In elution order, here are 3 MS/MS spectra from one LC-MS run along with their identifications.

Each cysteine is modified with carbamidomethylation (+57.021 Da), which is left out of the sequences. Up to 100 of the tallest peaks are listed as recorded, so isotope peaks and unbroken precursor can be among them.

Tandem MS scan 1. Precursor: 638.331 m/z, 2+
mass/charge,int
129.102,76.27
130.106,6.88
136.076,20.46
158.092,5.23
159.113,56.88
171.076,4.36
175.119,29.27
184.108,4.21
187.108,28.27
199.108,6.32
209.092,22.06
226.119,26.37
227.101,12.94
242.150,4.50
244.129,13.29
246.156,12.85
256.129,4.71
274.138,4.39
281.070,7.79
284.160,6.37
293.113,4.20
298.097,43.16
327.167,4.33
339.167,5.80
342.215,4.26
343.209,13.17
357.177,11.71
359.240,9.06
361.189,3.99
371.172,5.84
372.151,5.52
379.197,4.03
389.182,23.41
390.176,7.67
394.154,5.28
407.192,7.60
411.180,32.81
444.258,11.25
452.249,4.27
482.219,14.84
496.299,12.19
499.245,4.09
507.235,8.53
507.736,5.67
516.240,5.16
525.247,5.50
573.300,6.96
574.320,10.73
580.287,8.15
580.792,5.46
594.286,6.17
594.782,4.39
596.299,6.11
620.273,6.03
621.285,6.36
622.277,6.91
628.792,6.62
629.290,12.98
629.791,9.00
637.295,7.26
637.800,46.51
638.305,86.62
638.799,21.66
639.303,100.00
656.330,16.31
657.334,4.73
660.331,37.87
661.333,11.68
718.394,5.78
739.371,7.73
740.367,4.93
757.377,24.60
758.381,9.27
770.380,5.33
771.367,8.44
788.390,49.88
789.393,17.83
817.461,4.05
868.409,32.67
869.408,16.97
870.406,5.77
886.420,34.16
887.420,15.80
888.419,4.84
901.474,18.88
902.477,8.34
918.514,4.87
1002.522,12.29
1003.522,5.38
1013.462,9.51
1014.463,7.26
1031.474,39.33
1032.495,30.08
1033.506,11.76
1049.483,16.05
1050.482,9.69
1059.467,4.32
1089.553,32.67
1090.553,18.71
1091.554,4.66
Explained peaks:
| m/z | ion |
|---|---|
| 175.12 | y1 |
| 246.16 | y2 |
| 343.21 | y3 |
| 444.26 | y4 |
| 573.30 | y5 |
| 660.33 | y6 |
| 788.39 | y7 |
| 901.47 | y8 |
| 1002.52 | y9 |
| 1089.55 | y10 |
| 187.11 | b2 |
| 274.14 | b3 |
| 158.09 | y1-NH3 |
| 770.38 | y7-H2O |
| 771.37 | y7-NH3 |
| 256.13 | b3-H2O |
| 357.18 | b4-H2O |
| 159.11 | a2 |
| 661.33 | y6 M+1 |
| 789.39 | y7 M+1 |
| 902.48 | y8 M+1 |
| 1003.52 | y9 M+1 |
| 1090.55 | y10 M+1 |
| 1091.55 | y10 M+2 |
Plausible peptides:
1. SVSTLQSETPAR [confident]
Modifications: none; Bonds covered: 10 of 11; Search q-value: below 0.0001; Order not shown by the fragments: S1-V2

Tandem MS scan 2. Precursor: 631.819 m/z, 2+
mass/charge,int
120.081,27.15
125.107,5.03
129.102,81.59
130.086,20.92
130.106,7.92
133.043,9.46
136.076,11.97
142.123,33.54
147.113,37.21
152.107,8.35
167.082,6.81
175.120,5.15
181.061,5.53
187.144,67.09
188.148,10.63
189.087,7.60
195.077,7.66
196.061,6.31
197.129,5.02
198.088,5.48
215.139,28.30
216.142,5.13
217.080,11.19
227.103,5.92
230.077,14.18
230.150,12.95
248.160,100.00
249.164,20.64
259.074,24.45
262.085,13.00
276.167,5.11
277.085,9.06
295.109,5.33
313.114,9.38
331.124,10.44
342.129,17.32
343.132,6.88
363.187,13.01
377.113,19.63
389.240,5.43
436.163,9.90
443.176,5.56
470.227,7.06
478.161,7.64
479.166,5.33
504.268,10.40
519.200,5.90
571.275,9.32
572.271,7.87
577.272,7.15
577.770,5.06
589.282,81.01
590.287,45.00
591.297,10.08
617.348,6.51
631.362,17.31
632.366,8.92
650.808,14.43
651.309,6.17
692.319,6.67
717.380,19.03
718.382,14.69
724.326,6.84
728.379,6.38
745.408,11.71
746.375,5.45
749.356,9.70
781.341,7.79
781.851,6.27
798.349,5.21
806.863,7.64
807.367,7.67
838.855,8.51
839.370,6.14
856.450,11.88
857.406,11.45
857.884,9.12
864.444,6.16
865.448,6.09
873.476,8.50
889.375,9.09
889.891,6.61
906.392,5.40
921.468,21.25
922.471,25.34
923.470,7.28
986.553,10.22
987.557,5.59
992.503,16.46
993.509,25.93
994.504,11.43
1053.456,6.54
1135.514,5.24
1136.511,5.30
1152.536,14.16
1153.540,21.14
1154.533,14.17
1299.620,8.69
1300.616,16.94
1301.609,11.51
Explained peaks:
| m/z | ion |
|---|---|
| 147.11 | y1 |
| 389.24 | y3 |
| 504.27 | y4 |
| 617.35 | y5 |
| 745.41 | y6 |
| 873.48 | y7 |
| 986.55 | y8 |
| 277.09 | b2 |
| 129.10 | y1-H2O |
| 130.09 | y1-NH3 |
| 728.38 | y6-NH3 |
| 856.45 | y7-NH3 |
| 259.07 | b2-H2O |
| 130.11 | y1-H2O M+1 |
| 987.56 | y8 M+1 |
Plausible peptides:
1. EM[+15.9949]IQQIDLEK [probable]
Modifications: oxidation on M2; Bonds covered: 7 of 9; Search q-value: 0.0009; Source protein: Vitellogenin domain-containing protein (apobb.1, A0A8C4GX89); Species: Dicentrarchus labrax; Order not shown by the fragments: E1-M2, L8-E9
Likely interfering peptide: ITDNM[+15.9949]FCAGFKPEDTK, charge 3, m/z 630.62; its peaks: b2 215.14, y2 248.16, y3 363.19, y5 589.28, y6 717.38, y7 864.44, y8 921.47, y9 992.50, y10 1152.54

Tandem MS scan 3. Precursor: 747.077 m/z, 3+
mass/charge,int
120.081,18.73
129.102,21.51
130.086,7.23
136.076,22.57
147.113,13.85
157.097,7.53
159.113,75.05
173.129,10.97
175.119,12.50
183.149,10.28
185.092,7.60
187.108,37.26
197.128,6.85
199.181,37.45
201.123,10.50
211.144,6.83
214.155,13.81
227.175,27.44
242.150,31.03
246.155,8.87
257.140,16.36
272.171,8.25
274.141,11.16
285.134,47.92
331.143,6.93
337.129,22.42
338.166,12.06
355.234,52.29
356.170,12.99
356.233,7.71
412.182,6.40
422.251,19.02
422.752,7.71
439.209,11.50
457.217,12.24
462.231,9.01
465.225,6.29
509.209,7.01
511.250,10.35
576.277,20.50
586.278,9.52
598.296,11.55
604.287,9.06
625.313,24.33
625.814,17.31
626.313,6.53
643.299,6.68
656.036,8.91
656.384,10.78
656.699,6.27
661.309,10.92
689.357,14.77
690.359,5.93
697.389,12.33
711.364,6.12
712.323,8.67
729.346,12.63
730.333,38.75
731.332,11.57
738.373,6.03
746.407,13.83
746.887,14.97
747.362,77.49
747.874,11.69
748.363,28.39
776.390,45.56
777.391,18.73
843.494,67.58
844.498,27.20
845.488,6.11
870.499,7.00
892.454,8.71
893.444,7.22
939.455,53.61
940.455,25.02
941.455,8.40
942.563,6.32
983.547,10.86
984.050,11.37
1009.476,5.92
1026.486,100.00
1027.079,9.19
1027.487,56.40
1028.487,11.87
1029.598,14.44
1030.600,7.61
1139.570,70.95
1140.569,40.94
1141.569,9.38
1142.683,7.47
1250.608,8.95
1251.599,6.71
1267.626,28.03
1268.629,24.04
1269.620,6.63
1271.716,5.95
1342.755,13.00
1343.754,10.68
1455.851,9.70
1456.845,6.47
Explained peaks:
| m/z | ion |
|---|---|
| 147.11 | y1 |
| 843.49 | y8 |
| 422.25 | y8 2+ |
| 942.56 | y9 |
| 1029.60 | y10 |
| 1142.68 | y11 |
| 1271.72 | y12 |
| 1342.76 | y13 |
| 1455.85 | y14 |
| 870.50 | y17 2+ |
| 983.55 | y19 2+ |
| 656.04 | y19 3+ |
| 1027.08 | y20 2+ |
| 187.11 | b2 |
| 274.14 | b3 |
| 129.10 | y1-H2O |
| 130.09 | y1-NH3 |
| 159.11 | a2 |
| 412.18 | internal PEAN |
| 511.25 | internal PEANV |
| 422.75 | y8 2+ M+1 |
| 844.50 | y8 M+1 |
| 984.05 | y19 2+ M+1 |
| 1030.60 | y10 M+1 |
| 1343.75 | y13 M+1 |
| 1456.85 | y14 M+1 |
Plausible peptides:
1. SVSPEANVIAELSVPGKSDIVK [confident]
Modifications: none; Bonds covered: 11 of 21; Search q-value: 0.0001; Source protein: Complement C4B (Chido/Rodgers blood group) (LOC127366977, A0A8C4ES51); Species: Dicentrarchus labrax; Order not shown by the fragments: S1-V2, P4-E5, A6-V8, P15-V21
Likely interfering peptide: ILQLSYSLNSEAR, charge 2, m/z 747.40; its peaks: y1 175.12, b2 227.18, y2 246.16, b3 355.23, y4 462.23, y5 576.28, y6 689.36, y7 776.39, y8 939.46, y9 1026.49, y10 1139.57, y11 1267.63

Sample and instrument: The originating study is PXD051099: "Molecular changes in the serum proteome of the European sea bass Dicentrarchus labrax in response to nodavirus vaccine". The sample derives from Dicentrarchus labrax. The study characterises the serum proteome of European sea bass by shotgun proteomics and compares serum from fish vaccinated against red-spotted grouper nervous necrosis nodavirus (RGNNV) with serum from unvaccinated fish. Recorded for this sample: material: blood serum. Digestion was done with trypsin. MS instrument: Orbitrap Exploris 480.